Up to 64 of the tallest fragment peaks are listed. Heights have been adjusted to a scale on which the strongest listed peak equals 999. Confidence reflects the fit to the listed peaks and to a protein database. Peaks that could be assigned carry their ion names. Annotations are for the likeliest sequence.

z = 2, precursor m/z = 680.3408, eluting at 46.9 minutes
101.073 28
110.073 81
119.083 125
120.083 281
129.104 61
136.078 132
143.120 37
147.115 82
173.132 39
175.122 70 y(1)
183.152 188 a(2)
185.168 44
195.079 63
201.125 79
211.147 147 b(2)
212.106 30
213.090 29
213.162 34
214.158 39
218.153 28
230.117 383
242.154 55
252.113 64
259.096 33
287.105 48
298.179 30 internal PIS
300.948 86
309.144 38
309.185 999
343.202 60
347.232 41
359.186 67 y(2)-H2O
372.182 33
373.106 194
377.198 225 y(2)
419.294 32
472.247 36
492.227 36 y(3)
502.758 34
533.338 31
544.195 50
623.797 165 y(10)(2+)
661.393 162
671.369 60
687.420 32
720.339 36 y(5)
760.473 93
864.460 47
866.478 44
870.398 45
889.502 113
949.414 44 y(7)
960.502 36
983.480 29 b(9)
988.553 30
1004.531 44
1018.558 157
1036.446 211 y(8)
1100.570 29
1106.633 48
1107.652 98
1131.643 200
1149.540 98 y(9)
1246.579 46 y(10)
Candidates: {"IPISNDLDDW(+15.99)R": "very likely"}
Mods: oxidation on W10 | Elemental formula: C59H90N16O21 | Calculated mass: 1358.6466 Da | Mass error: +15.0 ppm | Intensity explained: 23% | Backbone bonds with an ion: 8 of 10 | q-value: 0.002

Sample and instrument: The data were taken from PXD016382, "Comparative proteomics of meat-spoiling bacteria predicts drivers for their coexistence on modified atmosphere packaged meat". Experimental condition: material: bacterial cells; medium: meat simulation medium; time: exponential growth phase. Digestion of the proteins employed trypsin. Fragment spectra were generated by HCD and measured on Q Exactive HF-X.